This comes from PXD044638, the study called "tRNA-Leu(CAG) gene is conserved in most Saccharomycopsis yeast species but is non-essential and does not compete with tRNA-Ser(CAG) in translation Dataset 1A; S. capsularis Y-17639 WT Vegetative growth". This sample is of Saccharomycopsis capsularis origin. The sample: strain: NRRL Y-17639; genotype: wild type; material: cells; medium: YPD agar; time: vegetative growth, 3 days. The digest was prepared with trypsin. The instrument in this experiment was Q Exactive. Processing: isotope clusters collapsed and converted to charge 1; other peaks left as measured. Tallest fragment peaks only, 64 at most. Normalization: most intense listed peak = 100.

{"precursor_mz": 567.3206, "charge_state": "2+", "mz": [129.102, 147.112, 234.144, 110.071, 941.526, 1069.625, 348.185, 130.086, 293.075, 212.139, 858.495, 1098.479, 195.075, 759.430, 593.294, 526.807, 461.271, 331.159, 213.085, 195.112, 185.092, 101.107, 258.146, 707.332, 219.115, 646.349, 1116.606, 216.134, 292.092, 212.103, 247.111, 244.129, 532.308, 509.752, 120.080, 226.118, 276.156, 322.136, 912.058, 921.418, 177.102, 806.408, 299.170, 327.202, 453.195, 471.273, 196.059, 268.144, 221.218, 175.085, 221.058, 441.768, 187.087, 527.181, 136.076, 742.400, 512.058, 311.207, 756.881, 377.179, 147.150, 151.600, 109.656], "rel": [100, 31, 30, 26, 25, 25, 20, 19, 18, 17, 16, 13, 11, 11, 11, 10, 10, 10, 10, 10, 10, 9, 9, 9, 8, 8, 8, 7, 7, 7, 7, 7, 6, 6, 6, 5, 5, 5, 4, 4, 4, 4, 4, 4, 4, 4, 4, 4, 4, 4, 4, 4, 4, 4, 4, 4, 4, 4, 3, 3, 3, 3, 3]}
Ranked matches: {"KM[+15.9949]VINALNSK": 0.99}
PTMs: oxidation on M2
Elemental formula: C48H88N14O15S
Monoisotopic mass: 1132.6274 Da
Error: -0.7 ppm
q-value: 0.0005
Measured neutral mass: 1132.627 Da
Assigned peaks:
147.11: y1
234.14: y2
348.19: y3
461.27: y4
532.31: y5
646.35: y6
759.43: y7
858.50: y8
129.10: y1-H2O
130.09: y1-NH3
216.13: y2-H2O
331.16: y3-NH3
258.15: y5-NH3²⁺
742.40: y7-NH3
212.14: b2-CH4SO
311.21: b3-CH4SO
101.11: a1
299.17: internal INA
327.20: internal VIN